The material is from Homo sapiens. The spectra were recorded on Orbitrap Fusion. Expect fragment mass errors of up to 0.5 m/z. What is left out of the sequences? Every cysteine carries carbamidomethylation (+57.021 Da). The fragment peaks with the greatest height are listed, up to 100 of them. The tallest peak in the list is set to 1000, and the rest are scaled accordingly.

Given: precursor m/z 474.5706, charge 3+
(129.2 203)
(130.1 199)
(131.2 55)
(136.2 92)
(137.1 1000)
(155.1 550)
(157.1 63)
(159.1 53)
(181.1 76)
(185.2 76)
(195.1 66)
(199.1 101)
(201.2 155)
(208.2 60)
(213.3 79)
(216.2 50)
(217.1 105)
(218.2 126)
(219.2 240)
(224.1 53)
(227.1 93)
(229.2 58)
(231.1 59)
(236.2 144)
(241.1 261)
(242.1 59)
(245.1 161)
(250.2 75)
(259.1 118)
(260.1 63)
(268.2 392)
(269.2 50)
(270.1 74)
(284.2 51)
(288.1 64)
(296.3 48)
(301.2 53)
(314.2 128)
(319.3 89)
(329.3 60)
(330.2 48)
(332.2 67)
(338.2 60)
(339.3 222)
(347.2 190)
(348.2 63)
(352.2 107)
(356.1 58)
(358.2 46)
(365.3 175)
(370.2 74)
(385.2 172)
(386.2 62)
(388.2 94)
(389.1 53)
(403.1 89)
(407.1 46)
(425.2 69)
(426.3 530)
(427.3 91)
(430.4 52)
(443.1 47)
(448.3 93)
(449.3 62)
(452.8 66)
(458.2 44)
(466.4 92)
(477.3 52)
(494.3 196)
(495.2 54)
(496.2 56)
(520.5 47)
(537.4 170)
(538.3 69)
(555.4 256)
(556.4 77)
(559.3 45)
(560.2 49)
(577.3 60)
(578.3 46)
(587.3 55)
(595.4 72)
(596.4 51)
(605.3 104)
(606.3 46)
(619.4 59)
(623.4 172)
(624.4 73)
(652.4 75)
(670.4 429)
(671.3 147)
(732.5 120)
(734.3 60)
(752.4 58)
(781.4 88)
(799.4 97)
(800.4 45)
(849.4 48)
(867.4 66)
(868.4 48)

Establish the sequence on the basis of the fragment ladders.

Precursor m/z 474.5706 at 3+ works out to 1420.690 Da neutral mass.

y ladder, starting at 19.018 for water plus a proton, read from the C-terminus:
y 155.1: +136.1 = an unread stretch
y 268.2: +113.1 = L/I
y 339.3: +71.1 = A
y 426.3: +87.0 = S
y 555.4: +129.1 = E
y 670.4: +115.0 = D
y 799.4: +129.0 = E
The whole peptide (MH+) lies 622.3 above the last y ion, matching an unread stretch

From a start of one proton (1.007), the b ions read from the N-terminal end:
b 236.2: +235.2 = an unread stretch
b 365.3: +129.1 = E
b 494.3: +129.0 = E
b 623.4: +129.1 = E
b 752.4: +129.0 = E
b 867.4: +115.0 = D

From these steps alone: [235.2]EEEEDESAL[136.1]. Each L may be isoleucine.

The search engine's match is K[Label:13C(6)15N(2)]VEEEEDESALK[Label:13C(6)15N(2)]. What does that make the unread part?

235.2: K[Label:13C(6)15N(2)]V, 235.178 by calculation
136.1: K[Label:13C(6)15N(2)], 136.109 by calculation
Total: 1420.690 Da calculated, 1420.690 Da from the precursor.

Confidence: 99%
Fragment annotation:
y1 155.1
y2 268.2
y3 339.3
y4 426.3
y5 555.4
y6 670.4
y7 799.4
b2 236.2
b3 365.3
b4 494.3
b5 623.4
b6 752.4
b7 867.4
y1-H2O 137.1
y2-H2O 250.2
y5-H2O 537.4
y7-H2O 781.4
b2-H2O 218.2
b2-NH3 219.2
b3-H2O 347.2
b5-H2O 605.3
a2 208.2
y4 isotope 427.3
b4 isotope 495.2
y5 isotope 556.4
b5 isotope 624.4
y6 isotope 671.3
y7 isotope 800.4